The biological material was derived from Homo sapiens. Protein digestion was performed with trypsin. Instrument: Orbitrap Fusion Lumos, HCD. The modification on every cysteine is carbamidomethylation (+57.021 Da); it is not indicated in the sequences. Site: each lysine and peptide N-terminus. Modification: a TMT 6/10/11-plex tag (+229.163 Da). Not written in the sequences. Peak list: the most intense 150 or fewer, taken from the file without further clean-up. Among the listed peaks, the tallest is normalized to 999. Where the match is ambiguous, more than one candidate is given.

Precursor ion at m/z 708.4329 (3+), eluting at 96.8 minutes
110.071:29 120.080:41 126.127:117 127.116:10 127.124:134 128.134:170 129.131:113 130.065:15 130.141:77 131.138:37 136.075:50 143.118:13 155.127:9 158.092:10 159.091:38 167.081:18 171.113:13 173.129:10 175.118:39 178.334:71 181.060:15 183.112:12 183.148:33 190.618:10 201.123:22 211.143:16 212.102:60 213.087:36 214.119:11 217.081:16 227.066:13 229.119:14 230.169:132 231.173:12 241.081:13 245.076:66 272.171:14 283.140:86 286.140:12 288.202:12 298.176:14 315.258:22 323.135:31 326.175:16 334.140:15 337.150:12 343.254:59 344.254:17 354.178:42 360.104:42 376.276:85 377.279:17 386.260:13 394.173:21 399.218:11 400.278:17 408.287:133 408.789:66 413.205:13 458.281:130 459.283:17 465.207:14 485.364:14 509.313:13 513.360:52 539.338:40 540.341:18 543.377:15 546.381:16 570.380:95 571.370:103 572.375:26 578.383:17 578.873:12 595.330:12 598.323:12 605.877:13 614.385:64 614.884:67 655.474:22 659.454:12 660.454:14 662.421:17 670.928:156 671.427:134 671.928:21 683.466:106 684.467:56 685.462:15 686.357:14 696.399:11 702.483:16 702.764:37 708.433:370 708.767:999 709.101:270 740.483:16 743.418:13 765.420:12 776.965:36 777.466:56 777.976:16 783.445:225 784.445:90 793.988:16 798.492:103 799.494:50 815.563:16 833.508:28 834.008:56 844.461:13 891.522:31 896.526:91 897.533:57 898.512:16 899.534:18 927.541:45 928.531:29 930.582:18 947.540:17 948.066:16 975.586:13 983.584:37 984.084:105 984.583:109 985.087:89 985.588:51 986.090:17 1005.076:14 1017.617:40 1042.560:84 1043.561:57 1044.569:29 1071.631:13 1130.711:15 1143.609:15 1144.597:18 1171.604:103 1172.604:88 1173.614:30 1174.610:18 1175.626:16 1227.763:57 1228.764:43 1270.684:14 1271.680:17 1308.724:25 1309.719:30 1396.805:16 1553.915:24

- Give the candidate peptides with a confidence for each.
  LDLPDLPLSDILKGR - high, 99%

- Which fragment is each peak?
  parent+++ (708.433) | b5+ (783.445) | reporter ion (128.134) | y10++ (670.928) | reporter ion (127.124) | y10++ iso1 (671.427) | y5++ (408.287) | tag ion (230.169) | b2+ (458.281) | reporter ion (126.127) | reporter ion (129.131) | b3+ (571.370) | b6+ (896.526) | b5+ iso1 (784.445) | reporter ion (130.141) | y9++ iso1 (614.884) | y5++ iso1 (408.789) | y9++ (614.385) | b1+ (343.254) | y9+ (1227.763) | b6+ iso1 (897.533) | y4-H2O+ (684.467) | y12++ iso1 (777.466) | y9+ iso1 (1228.764) | y7+ (1017.617) | y1+ (175.118) | reporter ion (131.138) | parent-NH3+++ (702.764) | y12++ (776.965) | b10+ iso1 (1309.719) | y13++ (833.508) | b3+ iso1 (572.375) | b10+ (1308.724) | a1+ (315.258) | y10++ iso2 (671.928) | b1+ iso1 (344.254) | b2+ iso1 (459.283) | y5+ (815.563) | y4+ (702.483) | y4-NH3+ (685.462) | y8+ (1130.711) | internal PLS (298.176) | y9-NH3++ (605.877) | y7++ (509.313) | internal PLSD (413.205) | tag ion iso1 (231.173) | y1-NH3+ (158.092)

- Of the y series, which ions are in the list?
  y1, y4, y5, y7, y8, y9, y10, y12 and y13.

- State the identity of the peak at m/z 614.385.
  m/z 614.385 represents y9++, namely the last 9 residues (PLSDILKGR), charge 2+.

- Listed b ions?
  b1, b2, b3, b5, b6 and b10.